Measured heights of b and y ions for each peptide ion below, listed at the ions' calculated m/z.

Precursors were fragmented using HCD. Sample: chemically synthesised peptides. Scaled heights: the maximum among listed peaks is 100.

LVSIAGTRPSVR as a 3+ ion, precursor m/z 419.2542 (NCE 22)
Masse 213.160, Int. 8 = b2;
Masse 386.725, Int. 2 = y7++;
Masse 422.243, Int. 6 = y8++;
Masse 478.785, Int. 3 = y9++;
Masse 522.301, Int. 100 = y10++;
Masse 571.836, Int. 10 = y11++

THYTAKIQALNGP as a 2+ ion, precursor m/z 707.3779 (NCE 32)
Masse 116.071, Int. 25 = y1;
Masse 173.092, Int. 31 = y2;
Masse 239.114, Int. 100 = b2;
Masse 287.135, Int. 10 = y3;
Masse 402.177, Int. 36 = b3;
Masse 503.225, Int. 8 = b4;
Masse 507.772, Int. 11 = b9++;
Masse 564.314, Int. 8 = b10++;
Masse 574.262, Int. 9 = b5;
Masse 599.315, Int. 4 = y6;
Masse 621.336, Int. 8 = b11++;
Masse 649.846, Int. 7 = b12++;
Masse 656.854, Int. 4 = y12++;
Masse 702.357, Int. 7 = b6;
Masse 815.441, Int. 10 = b7;
Masse 840.494, Int. 8 = y8;
Masse 911.531, Int. 4 = y9;
Masse 943.500, Int. 7 = b8;
Masse 1012.579, Int. 14 = y10;
Masse 1014.537, Int. 10 = b9;
Masse 1127.621, Int. 13 = b10;
Masse 1175.642, Int. 22 = y11

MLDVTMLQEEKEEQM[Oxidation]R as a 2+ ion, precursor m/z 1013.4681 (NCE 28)
Masse 360.159, Int. 100 = b3;
Masse 459.227, Int. 40 = b4;
Masse 560.275, Int. 40 = b5;
Masse 579.255, Int. 60 = y4;
Masse 691.315, Int. 40 = b6;
Masse 708.298, Int. 40 = y5;
Masse 733.834, Int. 40 = y11++;
Masse 784.358, Int. 60 = y12++;
Masse 804.399, Int. 40 = b7;
Masse 833.892, Int. 60 = y13++;
Masse 836.393, Int. 60 = y6;
Masse 891.406, Int. 40 = y14++;
Masse 965.436, Int. 40 = y7;
Masse 1094.478, Int. 40 = y8;
Masse 1222.537, Int. 80 = y9;
Masse 1335.621, Int. 60 = y10

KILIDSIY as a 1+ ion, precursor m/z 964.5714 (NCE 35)
Masse 182.081, Int. 10 = y1;
Masse 242.186, Int. 31 = b2;
Masse 295.165, Int. 10 = y2;
Masse 355.270, Int. 100 = b3;
Masse 382.197, Int. 4 = y3;
Masse 468.354, Int. 64 = b4;
Masse 497.224, Int. 3 = y4;
Masse 583.381, Int. 62 = b5;
Masse 610.308, Int. 2 = y5;
Masse 670.413, Int. 61 = b6;
Masse 723.392, Int. 2 = y6;
Masse 783.497, Int. 47 = b7

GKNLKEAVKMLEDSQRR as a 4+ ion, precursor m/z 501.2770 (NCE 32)
Masse 175.119, Int. 18 = y1;
Masse 186.124, Int. 36 = b2;
Masse 273.659, Int. 76 = y4++;
Masse 300.167, Int. 9 = b3;
Masse 331.172, Int. 17 = y5++;
Masse 335.698, Int. 3 = b6++;
Masse 371.216, Int. 5 = b7++;
Masse 388.205, Int. 14 = y9+++;
Masse 395.694, Int. 7 = y6++;
Masse 413.251, Int. 7 = b4;
Masse 420.751, Int. 3 = b8++;
Masse 421.228, Int. 4 = y10+++;
Masse 444.907, Int. 16 = y11+++;
Masse 452.236, Int. 29 = y7++;
Masse 484.798, Int. 5 = b9++;
Masse 486.266, Int. 3 = b13+++;
Masse 487.921, Int. 6 = y12+++;
Masse 517.756, Int. 100 = y8++;
Masse 530.619, Int. 30 = y13+++;
Masse 541.346, Int. 5 = b5;
Masse 546.311, Int. 5 = y4;
Masse 550.318, Int. 4 = b10++;
Masse 568.314, Int. 27 = y14+++;
Masse 581.803, Int. 72 = y9++;
Masse 606.328, Int. 98 = y15+++;
Masse 609.996, Int. 2 = b16+++;
Masse 631.338, Int. 16 = y10++;
Masse 661.338, Int. 1 = y5;
Masse 666.856, Int. 23 = y11++;
Masse 670.388, Int. 4 = b6;
Masse 671.382, Int. 3 = b12++;
Masse 728.895, Int. 7 = b13++;
Masse 731.378, Int. 38 = y12++;
Masse 741.425, Int. 6 = b7;
Masse 795.425, Int. 24 = y13++;
Masse 840.494, Int. 8 = b8

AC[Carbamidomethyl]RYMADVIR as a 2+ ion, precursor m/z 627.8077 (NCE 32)
Masse 175.119, Int. 70 = y1;
Masse 232.075, Int. 17 = b2;
Masse 288.203, Int. 8 = y2;
Masse 387.271, Int. 100 = y3;
Masse 388.176, Int. 14 = b3;
Masse 434.676, Int. 8 = b7++;
Masse 484.210, Int. 3 = b8++;
Masse 502.298, Int. 6 = y4;
Masse 512.274, Int. 9 = y8++;
Masse 551.240, Int. 2 = b4;
Masse 573.336, Int. 16 = y5;
Masse 592.289, Int. 5 = y9++;
Masse 682.280, Int. 6 = b5;
Masse 704.376, Int. 20 = y6;
Masse 753.317, Int. 3 = b6;
Masse 867.439, Int. 36 = y7;
Masse 868.344, Int. 100 = b7;
Masse 967.412, Int. 39 = b8;
Masse 1080.496, Int. 20 = b9

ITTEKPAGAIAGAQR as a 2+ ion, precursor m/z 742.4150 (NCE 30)
Masse 175.119, Int. 1 = y1;
Masse 215.139, Int. 5 = b2;
Masse 431.236, Int. 2 = y4;
Masse 445.229, Int. 5 = b4;
Masse 456.257, Int. 3 = y10++;
Masse 502.273, Int. 3 = y5;
Masse 520.304, Int. 8 = y11++;
Masse 573.324, Int. 2 = b5;
Masse 584.825, Int. 2 = y12++;
Masse 615.357, Int. 2 = y6;
Masse 635.349, Int. 6 = y13++;
Masse 685.873, Int. 4 = y14++;
Masse 686.394, Int. 3 = y7;
Masse 743.416, Int. 5 = y8;
Masse 814.453, Int. 5 = y9;
Masse 911.506, Int. 100 = y10;
Masse 1039.601, Int. 7 = y11;
Masse 1168.643, Int. 3 = y12;
Masse 1269.691, Int. 3 = y13

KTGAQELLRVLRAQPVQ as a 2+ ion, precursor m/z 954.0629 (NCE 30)
Masse 147.076, Int. 58 = y1;
Masse 343.198, Int. 100 = y3;
Masse 486.267, Int. 17 = b5;
Masse 615.310, Int. 42 = b6;
Masse 646.912, Int. 73 = y11++;
Masse 683.420, Int. 73 = b12++;
Masse 698.394, Int. 17 = y6;
Masse 718.938, Int. 49 = b13++;
Masse 728.394, Int. 25 = b7;
Masse 775.462, Int. 37 = y13++;
Masse 782.968, Int. 86 = b14++;
Masse 810.981, Int. 19 = y14++;
Masse 811.478, Int. 32 = y7;
Masse 831.494, Int. 20 = b15++;
Masse 839.492, Int. 44 = y15++;
Masse 881.028, Int. 49 = b16++;
Masse 890.015, Int. 73 = y16++;
Masse 910.547, Int. 53 = y8;
Masse 997.579, Int. 17 = b9

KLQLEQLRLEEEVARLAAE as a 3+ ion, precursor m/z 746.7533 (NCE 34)
Masse 148.060, Int. 32 = y1;
Masse 219.098, Int. 11 = y2;
Masse 242.186, Int. 19 = b2;
Masse 370.245, Int. 13 = b3;
Masse 483.329, Int. 5 = b4;
Masse 505.311, Int. 3 = b8++;
Masse 612.372, Int. 5 = b5;
Masse 626.375, Int. 5 = b10++;
Masse 630.357, Int. 6 = y6;
Masse 690.896, Int. 3 = b11++;
Masse 693.373, Int. 8 = y12++;
Masse 729.425, Int. 11 = y7;
Masse 749.915, Int. 8 = y13++;
Masse 755.417, Int. 5 = b12++;
Masse 804.951, Int. 6 = b13++;
Masse 813.944, Int. 24 = y14++;
Masse 840.470, Int. 3 = b14++;
Masse 858.468, Int. 6 = y8;
Masse 878.465, Int. 37 = y15++;
Masse 935.007, Int. 60 = y16++;
Masse 987.511, Int. 8 = y9;
Masse 999.037, Int. 100 = y17++;
Masse 1010.581, Int. 3 = b17++;
Masse 1055.579, Int. 75 = y18++;
Masse 1116.553, Int. 3 = y10;
Masse 1229.637, Int. 3 = y11

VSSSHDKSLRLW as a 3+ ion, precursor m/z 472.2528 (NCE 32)
Masse 187.108, Int. 4 = b2;
Masse 205.097, Int. 7 = y1;
Masse 318.181, Int. 2 = y2;
Masse 474.282, Int. 5 = y3;
Masse 527.793, Int. 20 = y8++;
Masse 571.309, Int. 15 = y9++;
Masse 587.366, Int. 5 = y4;
Masse 614.825, Int. 23 = y10++;
Masse 658.341, Int. 100 = y11++;
Masse 674.398, Int. 17 = y5;
Masse 802.493, Int. 19 = y6;
Masse 917.520, Int. 22 = y7;
Masse 1054.579, Int. 3 = y8

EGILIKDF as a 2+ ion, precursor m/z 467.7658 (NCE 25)
Masse 166.086, Int. 36 = y1;
Masse 187.071, Int. 20 = b2;
Masse 281.113, Int. 9 = y2;
Masse 300.155, Int. 17 = b3;
Masse 318.192, Int. 20 = y5++;
Masse 374.734, Int. 5 = y6++;
Masse 409.208, Int. 100 = y3;
Masse 413.239, Int. 6 = b4;
Masse 522.292, Int. 93 = y4;
Masse 635.376, Int. 81 = y5;
Masse 748.460, Int. 7 = y6;
Masse 769.445, Int. 6 = b7;
Masse 805.482, Int. 5 = y7

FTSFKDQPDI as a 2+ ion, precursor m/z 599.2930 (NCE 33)
Masse 132.102, Int. 50 = y1;
Masse 247.129, Int. 15 = y2;
Masse 249.123, Int. 75 = b2;
Masse 336.155, Int. 6 = b3;
Masse 344.182, Int. 81 = y3;
Masse 472.240, Int. 12 = y4;
Masse 715.362, Int. 31 = y6;
Masse 726.346, Int. 12 = b6;
Masse 854.404, Int. 26 = b7;
Masse 862.430, Int. 28 = y7;
Masse 949.463, Int. 100 = y8;
Masse 1050.510, Int. 21 = y9;
Masse 1066.484, Int. 16 = b9